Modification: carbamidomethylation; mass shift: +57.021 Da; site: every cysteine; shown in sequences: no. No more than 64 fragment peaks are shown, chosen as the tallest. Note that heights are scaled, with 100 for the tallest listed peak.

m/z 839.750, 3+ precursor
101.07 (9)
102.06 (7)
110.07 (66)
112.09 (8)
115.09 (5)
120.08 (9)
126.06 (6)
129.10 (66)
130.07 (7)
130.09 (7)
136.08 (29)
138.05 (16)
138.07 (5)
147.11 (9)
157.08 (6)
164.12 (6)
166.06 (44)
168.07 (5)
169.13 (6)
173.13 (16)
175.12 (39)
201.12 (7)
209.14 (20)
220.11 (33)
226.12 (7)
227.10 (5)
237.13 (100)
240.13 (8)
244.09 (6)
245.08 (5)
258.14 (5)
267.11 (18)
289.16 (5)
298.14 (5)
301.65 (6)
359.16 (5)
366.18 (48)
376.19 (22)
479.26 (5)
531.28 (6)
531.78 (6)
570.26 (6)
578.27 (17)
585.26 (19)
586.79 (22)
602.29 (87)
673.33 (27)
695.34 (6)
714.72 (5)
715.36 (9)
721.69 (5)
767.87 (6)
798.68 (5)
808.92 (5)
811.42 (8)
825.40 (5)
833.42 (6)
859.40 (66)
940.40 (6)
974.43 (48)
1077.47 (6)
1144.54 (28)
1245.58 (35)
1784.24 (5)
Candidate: VHELKEHNGQVTGIDWAPESNR selected as M+1
Est. probability: 90%
Molecular formula: C108H166N34O36; Calculated mass: 2515.2204 Da; Matched intensity: 68%; Bond coverage: 14 of 21; From protein: Actin-related protein 2/3 complex subunit 1B (ARPC1B, O15143); Protein positions: 45-66; Order not fixed by the main ion series: V1-H2, K5-Q10, P18-E19
Fragment matches: b2 237.13 | y5 602.29 | Imm-H 110.07 | y7 859.40 | y8 974.43 | b3 366.18 | y1 175.12 | y11 1245.58 | y10 1144.54 | y6 673.33 | y3 376.19 | b10^2 586.79 | a2 209.14 | y5-17 585.26 | internal-HE 267.11 | b10-17^2 578.27 | internal-VT-28 173.13 | Imm-Q 101.07 | b13^2 715.36 | Imm-R-17 112.09 | b4^2 240.13 | internal-VT 201.12 | Imm-E 102.06 | y5^2 301.65 | y3-17 359.16 | b4 479.26 | internal-KE 258.14 | y2 289.16 | internal-PE 227.10 | internal-APE 298.14

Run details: Sample species: Homo sapiens. Conditions of this sample: material: peripheral blood mononuclear cells; treatment: inflammatory stimulation; extract: cytoplasmic protein fraction; method: Q Exactive, shotgun LC-MS/MS. The proteins were cleaved with trypsin. Peptide fragmentation: HCD.